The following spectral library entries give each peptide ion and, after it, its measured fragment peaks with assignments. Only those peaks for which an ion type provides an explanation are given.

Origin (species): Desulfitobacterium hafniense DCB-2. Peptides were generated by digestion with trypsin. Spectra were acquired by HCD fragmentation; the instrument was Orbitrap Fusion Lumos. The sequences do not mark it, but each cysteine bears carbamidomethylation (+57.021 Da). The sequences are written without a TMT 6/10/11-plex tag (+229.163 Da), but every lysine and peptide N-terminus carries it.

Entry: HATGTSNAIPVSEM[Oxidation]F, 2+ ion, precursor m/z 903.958
110.072: I = 31 immonium H
230.172: I = 36 tag ion
249.126: I = 60 y2-CH4SO
284.163: I = 31 internal-PVS
313.125: I = 49 y2
367.233: I = 63 b1
413.206: I = 37 internal-PVSE
438.272: I = 38 b2
539.320: I = 32 b3
661.323: I = 20 y6-CH4SO
898.466: I = 90 b7
941.509: I = 30 a8
969.504: I = 100 b8
1082.588: I = 38 b9
Posterior probability: 99%

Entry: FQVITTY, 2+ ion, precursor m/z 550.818
120.082: I = 2 immonium F
136.077: I = 16 immonium Y
175.109: I = 8 internal-TT-CO
182.082: I = 26 y1
185.093: I = 6 internal-TT-H2O
197.130: I = 3 internal-IT-H2O
203.104: I = 7 internal-TT
215.141: I = 3 internal-IT
230.172: I = 16 tag ion
265.120: I = 1 y2-H2O
283.131: I = 11 y2
349.246: I = 6 a1
377.242: I = 22 b1
477.306: I = 9 a2
505.301: I = 100 b2
576.375: I = 26 a3
587.341: I = 2 b3-NH3
604.370: I = 78 b3
689.459: I = 4 a4
717.454: I = 21 b4
790.508: I = 2 a5
800.492: I = 13 b5-H2O
818.503: I = 4 b5
901.544: I = 2 b6-H2O
Posterior probability: 99%